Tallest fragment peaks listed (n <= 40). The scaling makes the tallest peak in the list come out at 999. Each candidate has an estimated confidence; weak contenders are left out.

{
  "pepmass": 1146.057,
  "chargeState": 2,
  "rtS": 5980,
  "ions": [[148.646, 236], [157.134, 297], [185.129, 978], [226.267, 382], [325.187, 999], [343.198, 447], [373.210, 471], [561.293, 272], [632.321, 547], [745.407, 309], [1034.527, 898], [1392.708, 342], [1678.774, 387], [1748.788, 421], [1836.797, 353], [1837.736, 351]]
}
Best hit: AIASISAGNDDEIGTMIADAIDK
Confidence: probable
Modifications: none | Elemental formula: C95H159N25O38S | Matched intensity: 67% | Species: Solanum lycopersicum | Order not shown by the fragments: A1-I2, A3-S4, I5-S6, A7-I13, G14-M16, D19-K23
Annotation:
561.29 y5
632.32 y6
745.41 y7
1034.53 y10
1748.79 y17
185.13 b2
343.20 b4
325.19 b4-H2O
157.13 a2

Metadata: Sample origin: Solanum lycopersicum. Sample details: strain: Micro-Tom; material: stamens from 10 mm floral buds. Protease used: trypsin. The instrument in this experiment was Q Exactive.